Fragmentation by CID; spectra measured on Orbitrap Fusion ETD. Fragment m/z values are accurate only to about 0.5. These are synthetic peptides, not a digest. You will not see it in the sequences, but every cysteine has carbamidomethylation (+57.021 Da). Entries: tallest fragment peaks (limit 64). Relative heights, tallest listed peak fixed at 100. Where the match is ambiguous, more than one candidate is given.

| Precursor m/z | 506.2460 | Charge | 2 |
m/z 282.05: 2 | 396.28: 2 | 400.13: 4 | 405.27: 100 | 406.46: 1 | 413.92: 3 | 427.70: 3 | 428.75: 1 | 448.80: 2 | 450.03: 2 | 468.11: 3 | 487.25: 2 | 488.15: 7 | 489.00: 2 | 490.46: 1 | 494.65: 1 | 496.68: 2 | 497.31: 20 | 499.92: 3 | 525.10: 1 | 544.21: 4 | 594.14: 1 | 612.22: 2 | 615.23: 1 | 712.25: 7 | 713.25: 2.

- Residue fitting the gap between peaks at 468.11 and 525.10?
  The gap is 56.99, which matches glycine (G), residue mass 57.02.

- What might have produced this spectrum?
  DSPPAGSPAGR, probability 99%

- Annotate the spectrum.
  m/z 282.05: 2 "b3-H2O" | 396.28: 2 "?" | 400.13: 4 "y4" | 405.27: 100 "y9++" | 406.46: 1 "?" | 413.92: 3 "?" | 427.70: 3 "?" | 428.75: 1 "?" | 448.80: 2 "y10++" | 450.03: 2 "?" | 468.11: 3 "b5" | 487.25: 2 "?" | 488.15: 7 "?" | 489.00: 2 "?" | 490.46: 1 "?" | 494.65: 1 "?" | 496.68: 2 "?" | 497.31: 20 "prec-H2O++" | 499.92: 3 "?" | 525.10: 1 "b6" | 544.21: 4 "y6" | 594.14: 1 "?" | 612.22: 2 "b7" | 615.23: 1 "?" | 712.25: 7 "y8" | 713.25: 2 "y8 iso1".

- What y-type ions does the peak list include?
  y4, y6, y8, y9 and y10.

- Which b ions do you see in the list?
  b5, b6 and b7.

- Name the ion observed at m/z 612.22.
  m/z 612.22 corresponds to b7, i.e. the first 7 residues (DSPPAGS), charge 1+.